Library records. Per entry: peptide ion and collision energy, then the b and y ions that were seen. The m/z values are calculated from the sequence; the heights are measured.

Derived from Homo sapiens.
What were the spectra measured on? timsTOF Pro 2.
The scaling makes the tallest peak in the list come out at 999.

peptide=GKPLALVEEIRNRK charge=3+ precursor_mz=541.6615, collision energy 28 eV
283.176   140 <b3>
303.214   109 <y2>
343.725   145 <y5^2+>
417.257   107 <y3>
467.298   115 <b5>
472.767   198 <y7^2+>
522.301   130 <y8^2+>
578.844   270 <y9^2+>
614.362   712 <y10^2+>
670.904   174 <y11^2+>
719.430   999 <y12^2+>
937.535   87 <b9>
944.527   45 <y7>

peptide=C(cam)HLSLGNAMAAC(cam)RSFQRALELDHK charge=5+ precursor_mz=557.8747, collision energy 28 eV
298.097   469 <b2>
411.181   535 <b3>
427.203   464 <b8^2+>
492.723   469 <b9^2+>
498.213   469 <b4>
512.283   276 <y4>
611.297   394 <b5>
641.325   302 <y5>
668.318   999 <b6>
782.361   377 <b7>
825.446   245 <y7>
853.398   447 <b8>
984.439   298 <b9>

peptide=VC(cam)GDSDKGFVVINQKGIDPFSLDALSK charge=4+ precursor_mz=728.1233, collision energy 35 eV
234.145   390 <y2>
260.106   422 <b2>
317.128   310 <b3>
367.208   454 <y7^2+>
418.266   529 <y4>
432.155   490 <b4>
483.703   557 <b9^2+>
489.269   390 <y9^2+>
533.237   438 <b10^2+>
533.293   179 <y5>
582.771   362 <b11^2+>
634.214   573 <b6>
646.377   525 <y6>
695.882   442 <y13^2+>
733.409   999 <y7>
759.912   318 <y14^2+>
762.309   279 <b7>
816.933   617 <y15^2+>
819.330   402 <b8>
852.922   326 <b16^2+>
873.475   800 <y16^2+>
880.477   430 <y8>
923.009   378 <y17^2+>
966.399   398 <b9>
966.978   366 <b18^2+>
972.544   494 <y18^2+>
977.530   585 <y9>
1046.078   374 <y19^2+>
1065.467   219 <b10>
1074.589   346 <y20^2+>
1092.557   167 <y10>
1132.554   366 <b21^2+>
1164.535   386 <b11>
1205.641   263 <y11>
1262.663   247 <y12>
1277.620   36 <b12>
1390.758   96 <y13>
1391.662   88 <b13>

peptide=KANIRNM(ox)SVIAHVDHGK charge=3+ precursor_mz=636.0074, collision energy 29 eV
341.193   554 <y3>
422.727   800 <b7^2+>
438.738   329 <y8^2+>
456.220   705 <y4>
466.243   999 <b8^2+>
515.777   630 <b9^2+>
676.367   712 <b12^2+>
697.410   534 <b6>
763.385   335 <y7>
783.414   944 <b14^2+>
844.446   835 <b7>
876.469   500 <y8>
889.460   178 <y16^2+>
1143.630   472 <b10>
1214.667   226 <b11>

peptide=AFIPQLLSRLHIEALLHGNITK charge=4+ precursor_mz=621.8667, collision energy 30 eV
219.113   222 <b2>
332.197   631 <b3>
391.730   874 <y7^2+>
483.790   888 <y9^2+>
532.309   687 <y5>
669.368   500 <y6>
670.392   999 <b6>
782.452   458 <y7>
807.976   562 <y14^2+>
851.492   402 <y15^2+>
895.536   638 <y8>
908.034   791 <y16^2+>
964.576   569 <y17^2+>
1028.605   527 <y18^2+>
1077.131   513 <y19^2+>
1095.616   687 <y10>
1169.673   146 <b21^2+>

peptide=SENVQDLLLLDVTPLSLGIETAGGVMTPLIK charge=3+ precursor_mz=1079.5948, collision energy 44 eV
331.125   661 <b3>
430.193   582 <b4>
558.252   615 <b5>
673.279   635 <b6>
786.363   596 <b7>
801.490   576 <y7>
899.447   999 <b8>
1012.531   159 <b9>
1125.615   337 <b10>
1240.642   443 <b11>
1339.710   73 <b12>

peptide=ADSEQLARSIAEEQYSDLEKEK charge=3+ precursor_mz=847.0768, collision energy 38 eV
403.146   541 <b4>
404.250   482 <y3>
531.205   446 <b5>
533.293   595 <y4>
536.275   535 <b10^2+>
570.283   999 <y9^2+>
636.315   571 <b12^2+>
644.289   553 <b6>
646.377   553 <y5>
700.836   791 <b13^2+>
715.326   399 <b7>
761.404   470 <y6>
764.866   678 <b14^2+>
834.902   743 <y14^2+>
846.397   399 <b15^2+>
848.436   137 <y7>
912.952   529 <y15^2+>
948.471   54 <y16^2+>
958.459   476 <b9>
1005.013   511 <y17^2+>
1011.499   470 <y8>
1069.042   809 <y18^2+>
1071.543   630 <b10>
1139.558   357 <y9>
1142.580   511 <b11>
1268.600   303 <y10>
1397.643   678 <y11>

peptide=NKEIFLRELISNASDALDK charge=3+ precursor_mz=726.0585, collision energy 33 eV
243.140   387 <b4^2+>
243.145   132 <b2>
262.140   472 <y2>
372.188   165 <b3>
446.261   247 <y4>
451.266   406 <b7^2+>
460.720   417 <y9^2+>
485.272   115 <b4>
517.262   316 <y10^2+>
561.288   173 <y5>
572.330   464 <b9^2+>
628.872   766 <b10^2+>
632.340   209 <b5>
648.320   187 <y6>
716.376   376 <y13^2+>
719.357   211 <y7>
729.409   299 <b12^2+>
745.424   198 <b6>
764.928   241 <b13^2+>
772.918   288 <y14^2+>
808.444   283 <b14^2+>
833.400   176 <y8>
846.452   606 <y15^2+>
865.957   255 <b15^2+>
901.476   425 <b16^2+>
901.525   167 <b7>
902.994   950 <y16^2+>
920.432   305 <y9>
958.018   299 <b17^2+>
967.515   999 <y17^2+>
1015.531   384 <b18^2+>
1030.568   230 <b8>
1031.563   135 <y18^2+>
1033.516   198 <y10>
1143.652   151 <b9>
1146.600   132 <y11>
1256.736   25 <b10>
1343.768   93 <b11>

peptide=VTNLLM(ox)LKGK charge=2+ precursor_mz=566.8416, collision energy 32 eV
315.166   372 <b3>
332.229   255 <y3>
428.250   291 <b4>
445.313   366 <y4>
541.334   249 <b5>
592.349   507 <y5>
688.370   357 <b6>
705.433   537 <y6>
818.517   477 <y7>
929.549   153 <b8>
932.560   999 <y8>
986.570   84 <b9>
1033.607   315 <y9>

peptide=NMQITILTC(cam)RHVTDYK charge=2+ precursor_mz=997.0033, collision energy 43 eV
487.233   656 <b4>
526.251   868 <y4>
762.378   454 <y6>
918.479   999 <y7>
1292.642   908 <y10>

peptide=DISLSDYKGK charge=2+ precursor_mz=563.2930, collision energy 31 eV
229.118   57 <b2>
316.150   104 <b3>
332.229   105 <y3>
429.234   42 <b4>
495.293   196 <y4>
516.266   20 <b5>
610.320   145 <y5>
631.293   40 <b6>
697.352   702 <y6>
794.357   20 <b7>
810.436   310 <y7>
897.468   999 <y8>
979.473   21 <b9>
1010.552   18 <y9>

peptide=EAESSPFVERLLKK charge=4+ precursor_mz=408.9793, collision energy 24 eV
388.292   450 <y3>
501.376   696 <y4>
516.832   737 <y8^2+>
565.358   999 <y9^2+>
786.520   639 <y6>
885.588   360 <y7>
1032.656   434 <y8>

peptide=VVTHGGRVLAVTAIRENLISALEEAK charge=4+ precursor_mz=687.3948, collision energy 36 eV
218.150   614 <y2>
300.192   457 <b3>
347.193   538 <y3>
354.201   444 <b7^2+>
403.735   419 <b8^2+>
437.251   436 <b4>
460.277   525 <b9^2+>
476.235   491 <y4>
487.282   237 <y9^2+>
494.272   466 <b5>
495.796   851 <b10^2+>
545.330   478 <b11^2+>
589.319   525 <y5>
595.854   203 <b12^2+>
631.372   309 <b13^2+>
660.356   241 <y6>
686.875   614 <y12^2+>
687.914   525 <b14^2+>
743.417   593 <y13^2+>
747.388   923 <y7>
778.936   406 <y14^2+>
829.460   474 <y15^2+>
860.472   229 <y8>
878.994   546 <y16^2+>
887.508   669 <b17^2+>
914.512   690 <y17^2+>
919.547   292 <b9>
944.050   398 <b18^2+>
971.054   330 <y18^2+>
973.556   174 <y9>
990.584   305 <b10>
1000.592   525 <b19^2+>
1020.589   360 <y19^2+>
1044.108   296 <b20^2+>
1079.626   999 <b21^2+>
1087.599   233 <y10>
1136.168   381 <b22^2+>
1200.690   381 <b23^2+>
1216.642   288 <y11>
1374.822   127 <b14>